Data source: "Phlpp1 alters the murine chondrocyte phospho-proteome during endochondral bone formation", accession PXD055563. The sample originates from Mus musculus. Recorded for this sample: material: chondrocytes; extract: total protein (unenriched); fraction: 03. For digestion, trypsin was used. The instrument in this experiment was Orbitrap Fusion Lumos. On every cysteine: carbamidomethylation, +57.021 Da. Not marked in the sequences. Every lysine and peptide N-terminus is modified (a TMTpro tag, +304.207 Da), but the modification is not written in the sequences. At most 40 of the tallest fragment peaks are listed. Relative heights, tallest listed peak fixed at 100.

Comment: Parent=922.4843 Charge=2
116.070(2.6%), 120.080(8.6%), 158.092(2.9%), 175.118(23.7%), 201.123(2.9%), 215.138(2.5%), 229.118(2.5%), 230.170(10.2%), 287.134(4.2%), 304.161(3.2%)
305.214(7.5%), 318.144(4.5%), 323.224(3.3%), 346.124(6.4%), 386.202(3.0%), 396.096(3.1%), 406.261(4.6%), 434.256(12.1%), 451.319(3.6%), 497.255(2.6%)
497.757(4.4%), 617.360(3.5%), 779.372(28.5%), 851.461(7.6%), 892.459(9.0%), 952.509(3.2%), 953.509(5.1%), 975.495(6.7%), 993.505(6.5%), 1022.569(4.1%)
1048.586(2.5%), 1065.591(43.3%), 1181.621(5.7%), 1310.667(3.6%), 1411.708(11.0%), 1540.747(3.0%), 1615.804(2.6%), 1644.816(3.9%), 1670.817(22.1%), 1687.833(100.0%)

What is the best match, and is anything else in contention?
ETEDITFSTLVER [99%]

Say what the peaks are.
175.118 = y_1 +R, 304.161 = y_2 +E, 617.360 = y_5 +TLV, 851.461 = y_7 +FS, 952.509 = y_8 +T, 1065.591 = y_9 +I, 434.256 = b_1 +E, 779.372 = b_4 +TED, 892.459 = b_5 +I, 993.505 = b_6 +T, 158.092 = y_1-NH3, 287.134 = y_2-NH3, 386.202 = y_3-NH3, 975.495 = b_6-H2O, 406.261 = a_1, 201.123 = internal-DI-CO, 215.138 = internal-IT, 229.118 = internal-DI, 346.124 = internal-TED, 120.080 = imm. F, 305.214 = cleaved tag